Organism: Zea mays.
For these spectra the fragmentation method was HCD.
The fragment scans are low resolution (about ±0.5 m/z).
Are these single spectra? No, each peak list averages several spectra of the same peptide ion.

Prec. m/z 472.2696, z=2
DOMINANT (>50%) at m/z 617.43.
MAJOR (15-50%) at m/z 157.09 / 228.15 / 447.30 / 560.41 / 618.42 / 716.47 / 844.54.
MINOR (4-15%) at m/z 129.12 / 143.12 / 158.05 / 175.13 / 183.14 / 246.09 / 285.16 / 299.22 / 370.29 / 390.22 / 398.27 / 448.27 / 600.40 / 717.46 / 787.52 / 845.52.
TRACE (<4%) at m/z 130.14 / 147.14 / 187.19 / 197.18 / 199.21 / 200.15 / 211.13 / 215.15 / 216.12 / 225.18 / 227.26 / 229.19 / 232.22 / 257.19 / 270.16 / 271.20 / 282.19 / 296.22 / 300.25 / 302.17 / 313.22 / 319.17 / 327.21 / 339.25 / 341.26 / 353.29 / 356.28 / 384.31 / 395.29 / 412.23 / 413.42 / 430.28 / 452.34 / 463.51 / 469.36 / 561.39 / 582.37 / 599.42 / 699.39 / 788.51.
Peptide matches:
  VGAVGLGASGR (99%)
Formula: C39H70N14O13
Assignments: 129.12 a2, 157.09 b2, 175.13 y1, 228.15 b3, 232.22 y2, 299.22 a4, 302.17 y3-NH3, 319.17 y3, 327.21 b4, 356.28 a5, 384.31 b5, 390.22 y4, 430.28 y5-NH3, 447.30 y5, 448.27 y5 isotope, 463.51 p-H2O^2, 560.41 y6, 561.39 y6 isotope, 600.40 y7-NH3, 617.43 y7, 618.42 y7 isotope, 716.47 y8, 717.46 y8 isotope, 787.52 y9, 788.51 y9 isotope, 844.54 y10, 845.52 y10 isotope